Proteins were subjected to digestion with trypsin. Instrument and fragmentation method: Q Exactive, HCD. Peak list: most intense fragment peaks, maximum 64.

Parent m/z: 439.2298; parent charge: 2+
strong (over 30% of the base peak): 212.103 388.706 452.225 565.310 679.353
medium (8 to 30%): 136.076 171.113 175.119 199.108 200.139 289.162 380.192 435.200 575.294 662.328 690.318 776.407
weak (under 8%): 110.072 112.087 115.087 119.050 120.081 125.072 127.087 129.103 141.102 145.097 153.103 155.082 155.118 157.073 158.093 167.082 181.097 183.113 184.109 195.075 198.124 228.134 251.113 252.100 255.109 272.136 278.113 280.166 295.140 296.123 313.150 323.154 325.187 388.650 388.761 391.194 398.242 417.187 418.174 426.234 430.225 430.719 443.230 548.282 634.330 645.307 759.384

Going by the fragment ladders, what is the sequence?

The uncharged mass of the precursor at m/z 439.2298 (2+) is 876.445 Da.

Start at 19.018 (water plus a proton) and follow the y series from the C-terminus:
y1 175.119: +156.101 = R
y2 289.162: +114.043 = N
y3 452.225: +163.063 = Y
y4 565.310: +113.085 = L/I
y5 679.353: +114.043 = N
y6 776.407: +97.054 = P
Remainder from the last y ion to MH+: 101.05 = T

The b-ion series, read from the N-terminus, with a start of 1.007 (one proton):
b2 199.108: +198.101 = maybe P + T; order not shown
b3 313.150: +114.042 = N
b4 426.234: +113.084 = L/I
Step from the last b ion to MH+ less water: 433.21 = a gap (residues unknown)

The peptide matched here is TPNIYNR; its mass is calculated as 876.445 Da. The steps do not tell L from I, so the letters chosen there are not shown by the ladders.

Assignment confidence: 99%
Fragment annotation: 175.12 (y1); 289.16 (y2); 452.23 (y3); 565.31 (y4); 679.35 (y5); 776.41 (y6); 388.71 (y6^2+); 199.11 (b2); 313.15 (b3); 426.23 (b4); 158.09 (y1-NH3); 272.14 (y2-NH3); 435.20 (y3-NH3); 548.28 (y4-NH3); 662.33 (y5-NH3); 759.38 (y6-NH3); 380.19 (y6-NH3^2+); 181.10 (b2-H2O); 295.14 (b3-H2O); 296.12 (b3-NH3); 171.11 (a2); 398.24 (a4); 430.23 (parent-H2O^2+); 430.72 (parent-NH3^2+); 184.11 (internal-PN-CO); 200.14 (internal-NI-CO); 212.10 (internal-PN); 228.13 (internal-NI); 278.11 (internal-YN); 325.19 (internal-PNI); 112.09 (R-NH3 immonium); 136.08 (Y immonium)